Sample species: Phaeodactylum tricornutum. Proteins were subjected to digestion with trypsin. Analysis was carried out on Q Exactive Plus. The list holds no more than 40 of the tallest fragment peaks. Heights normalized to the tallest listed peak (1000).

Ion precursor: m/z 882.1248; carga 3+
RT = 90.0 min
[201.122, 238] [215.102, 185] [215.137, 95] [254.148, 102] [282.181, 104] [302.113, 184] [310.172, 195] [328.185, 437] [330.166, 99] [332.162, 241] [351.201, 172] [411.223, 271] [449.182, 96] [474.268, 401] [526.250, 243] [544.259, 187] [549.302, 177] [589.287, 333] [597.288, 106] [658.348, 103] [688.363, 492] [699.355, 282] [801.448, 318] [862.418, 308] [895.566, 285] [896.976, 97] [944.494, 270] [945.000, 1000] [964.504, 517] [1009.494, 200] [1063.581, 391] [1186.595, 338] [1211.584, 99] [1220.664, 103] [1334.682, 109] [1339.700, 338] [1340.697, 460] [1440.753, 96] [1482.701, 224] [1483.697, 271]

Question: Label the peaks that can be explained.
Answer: y8 = 964.504 | y6 = 688.363 | internal LVD = 328.185 | y4 = 474.268 | y9 = 1063.581 | y5 = 589.287 | y7 = 801.448 | b6 = 862.418 | b5 = 699.355 | b12 13C = 1483.697 | b12 = 1482.701 | b7 = 1009.494 | y12 = 1334.682 | b9-H2O 2+ = 597.288 | b9 = 1211.584

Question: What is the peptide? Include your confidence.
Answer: RLWQDYFTTVDGVVYLVDAIDR - probable